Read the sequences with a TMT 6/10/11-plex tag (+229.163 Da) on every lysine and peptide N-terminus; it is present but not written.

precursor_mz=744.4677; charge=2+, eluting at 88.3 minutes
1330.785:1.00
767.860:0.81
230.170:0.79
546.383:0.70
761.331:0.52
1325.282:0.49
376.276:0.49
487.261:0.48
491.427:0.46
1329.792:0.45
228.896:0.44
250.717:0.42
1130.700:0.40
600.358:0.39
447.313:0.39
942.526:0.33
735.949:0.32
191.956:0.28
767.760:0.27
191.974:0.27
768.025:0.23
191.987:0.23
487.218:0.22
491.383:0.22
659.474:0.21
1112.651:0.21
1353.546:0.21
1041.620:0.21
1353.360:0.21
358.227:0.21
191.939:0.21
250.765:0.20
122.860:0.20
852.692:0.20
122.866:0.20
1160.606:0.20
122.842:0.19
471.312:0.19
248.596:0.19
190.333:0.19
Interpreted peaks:
230.17: tag ion
358.23: b1
376.28: y1
447.31: y2
471.31: b2
546.38: y3
600.36: b3
659.47: y4
735.95: precursor-17^2
1041.62: b7
1112.65: b8
1130.70: y8
Suggested sequence: QLETQLVAK (almost certain)
Modified residues: only the fixed ones; Formula: C61[13C]8H120N14[15N]2O19; Monoisotopic mass: 1486.9125 Da; Neutral mass: 1486.921 Da

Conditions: The origin of the sample is Lacticaseibacillus rhamnosus. Sample conditions: strain: BS-Pro-8 (KCTC 15876BP); material: bacterial vesicles (extracellular vesicles and cell-derived vesicles, pooled); method: TMT 6-plex, nano-LC C18, Orbitrap Exploris 480; tmt channels: extracellular vesicles and cell-derived vesicles. enzyme=trypsin. Peptides were fragmented with HCD.